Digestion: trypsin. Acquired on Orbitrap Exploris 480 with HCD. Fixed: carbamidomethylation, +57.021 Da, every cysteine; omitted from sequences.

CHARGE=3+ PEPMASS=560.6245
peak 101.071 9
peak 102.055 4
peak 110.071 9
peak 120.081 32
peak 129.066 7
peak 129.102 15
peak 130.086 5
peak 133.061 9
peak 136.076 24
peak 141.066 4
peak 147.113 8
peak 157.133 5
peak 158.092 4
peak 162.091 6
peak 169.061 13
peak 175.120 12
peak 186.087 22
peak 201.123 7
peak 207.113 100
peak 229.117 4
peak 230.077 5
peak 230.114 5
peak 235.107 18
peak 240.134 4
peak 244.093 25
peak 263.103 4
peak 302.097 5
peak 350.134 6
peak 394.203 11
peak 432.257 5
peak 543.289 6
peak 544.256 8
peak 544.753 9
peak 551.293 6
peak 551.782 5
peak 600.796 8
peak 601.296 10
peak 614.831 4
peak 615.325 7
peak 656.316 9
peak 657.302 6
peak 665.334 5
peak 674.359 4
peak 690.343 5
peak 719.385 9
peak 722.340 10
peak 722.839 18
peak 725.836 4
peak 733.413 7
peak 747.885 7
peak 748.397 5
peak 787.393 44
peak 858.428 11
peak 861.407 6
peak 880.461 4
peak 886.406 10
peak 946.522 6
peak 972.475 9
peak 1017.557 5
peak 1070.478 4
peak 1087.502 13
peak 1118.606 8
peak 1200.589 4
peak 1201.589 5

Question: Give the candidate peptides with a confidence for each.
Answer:
1. GQFTQTANVDIKTEK (near certain, 99%)

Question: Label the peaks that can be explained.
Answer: 101.07: imm Q, 102.06: imm E, 120.08: imm F, 129.10: y1-H2O, 130.09: y1-NH3, 147.11: y1, 158.09: a2, 169.06: b2-NH3, 186.09: b2, 544.26: b5-H2O, 551.29: y10-NH3(2+), 614.83: y11-H2O(2+), 615.33: y11-NH3(2+), 674.36: y12(2+), 733.41: y6, 946.52: y8, 1017.56: y9, 1118.61: y10

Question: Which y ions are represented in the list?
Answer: y1, y6, y8, y9, y10 and y12.

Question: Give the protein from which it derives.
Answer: TonB-dependent receptor (DW712_21275, A0A414L1W6, Bacteroides intestinalis), residues 176 to 190 (shared; other genes: 2).

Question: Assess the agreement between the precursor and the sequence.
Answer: Using the theoretical m/z of 560.6248, one obtains an error of -0.6 ppm.

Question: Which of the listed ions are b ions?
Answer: b2.